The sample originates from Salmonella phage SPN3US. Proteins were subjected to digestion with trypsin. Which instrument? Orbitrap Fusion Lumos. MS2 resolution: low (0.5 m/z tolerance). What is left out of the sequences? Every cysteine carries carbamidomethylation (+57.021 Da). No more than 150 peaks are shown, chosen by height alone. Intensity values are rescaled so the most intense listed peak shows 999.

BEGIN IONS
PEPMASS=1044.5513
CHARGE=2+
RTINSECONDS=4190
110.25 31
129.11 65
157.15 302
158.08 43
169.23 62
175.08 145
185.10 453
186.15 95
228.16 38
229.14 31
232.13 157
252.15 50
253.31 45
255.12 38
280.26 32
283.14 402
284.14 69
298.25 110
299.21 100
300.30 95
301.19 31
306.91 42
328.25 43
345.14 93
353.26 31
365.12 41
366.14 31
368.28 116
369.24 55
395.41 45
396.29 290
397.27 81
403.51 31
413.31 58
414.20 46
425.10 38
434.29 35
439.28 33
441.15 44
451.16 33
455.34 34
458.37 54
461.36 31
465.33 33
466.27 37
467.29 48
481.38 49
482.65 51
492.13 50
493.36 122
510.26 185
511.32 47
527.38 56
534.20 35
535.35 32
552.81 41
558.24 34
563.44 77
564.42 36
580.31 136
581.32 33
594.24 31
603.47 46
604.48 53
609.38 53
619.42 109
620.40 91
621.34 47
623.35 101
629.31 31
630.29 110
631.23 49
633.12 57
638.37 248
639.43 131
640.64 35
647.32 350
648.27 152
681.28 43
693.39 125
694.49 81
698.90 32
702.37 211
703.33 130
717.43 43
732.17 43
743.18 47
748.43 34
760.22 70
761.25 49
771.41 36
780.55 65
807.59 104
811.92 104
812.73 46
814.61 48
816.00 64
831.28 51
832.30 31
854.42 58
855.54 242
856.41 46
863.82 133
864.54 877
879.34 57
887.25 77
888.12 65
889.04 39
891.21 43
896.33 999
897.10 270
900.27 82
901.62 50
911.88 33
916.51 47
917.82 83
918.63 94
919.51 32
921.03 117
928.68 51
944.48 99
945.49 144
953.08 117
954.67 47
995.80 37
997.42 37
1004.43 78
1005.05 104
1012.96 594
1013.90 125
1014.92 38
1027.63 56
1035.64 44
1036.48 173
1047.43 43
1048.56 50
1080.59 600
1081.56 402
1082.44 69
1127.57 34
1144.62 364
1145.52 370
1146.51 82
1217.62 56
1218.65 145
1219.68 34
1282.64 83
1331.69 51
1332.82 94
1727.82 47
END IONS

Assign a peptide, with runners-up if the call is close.
AIIPANINHPESEPM[Oxidation]IIGR
P(correct): 99%

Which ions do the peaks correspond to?
175.08 = y1, 232.13 = y2, 345.14 = y3, 458.37 = y4, 702.37 = y6, 918.63 = y8, 1047.43 = y9, 1144.62 = y10, 811.92 = y14++, 896.33 = y16++, 185.10 = b2, 298.25 = b3, 466.27 = b5, 580.31 = b6, 693.39 = b7, 807.59 = b8, 944.48 = b9, 328.25 = y3-NH3, 1127.57 = y10-NH3, 280.26 = b3-H2O, 563.44 = b6-NH3, 157.15 = a2, 916.51 = a9, 1036.48 = prec-NH3++, 564.42 = b6-NH3 iso1, 581.32 = b6 iso1, 919.51 = y8 iso1